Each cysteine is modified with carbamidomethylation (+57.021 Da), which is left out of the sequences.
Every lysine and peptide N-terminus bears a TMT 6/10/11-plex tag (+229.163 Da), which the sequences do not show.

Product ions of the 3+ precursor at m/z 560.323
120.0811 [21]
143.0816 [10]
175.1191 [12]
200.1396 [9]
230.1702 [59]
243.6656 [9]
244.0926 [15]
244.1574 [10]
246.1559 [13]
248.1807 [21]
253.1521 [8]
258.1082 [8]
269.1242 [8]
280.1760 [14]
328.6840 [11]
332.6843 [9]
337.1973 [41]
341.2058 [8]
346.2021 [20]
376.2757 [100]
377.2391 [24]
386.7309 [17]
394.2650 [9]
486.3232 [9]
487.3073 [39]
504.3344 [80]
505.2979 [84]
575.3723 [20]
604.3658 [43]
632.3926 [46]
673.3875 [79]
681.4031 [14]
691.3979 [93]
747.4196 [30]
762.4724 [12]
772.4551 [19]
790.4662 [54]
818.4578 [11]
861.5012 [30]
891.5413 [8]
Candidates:
  FQVSVAADGAQK, almost certain
Elemental formula: C69[13C]8H125N17[15N]2O22 | Calculated mass: 1677.9456 Da | Intensity explained: 79% | Cleavages seen: 11 of 11 | Taxon: Homo sapiens | Order not fixed by the main ion series: none
Annotation:
- F immonium, 120.0811
- int. AA, 143.0816
- tag ion, 230.1702
- int. ADG, 244.0926
- y2-NH3++, 244.1574
- int. AAD, 258.1082
- y1, 376.2757
- b1, 377.2391
- y2-H2O, 486.3232
- y2-NH3, 487.3073
- y2, 504.3344
- b2, 505.2979
- y3, 575.3723
- b3, 604.3658
- y4, 632.3926
- b4-H2O, 673.3875
- b4, 691.3979
- y5, 747.4196
- a5, 762.4724
- b5-H2O, 772.4551
- b5, 790.4662
- y6, 818.4578
- b6, 861.5012

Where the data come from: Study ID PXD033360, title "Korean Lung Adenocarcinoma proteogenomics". The sample material stems from Homo sapiens. Peptides were generated by digestion with trypsin. Fragmentation: HCD; instrument: Q Exactive.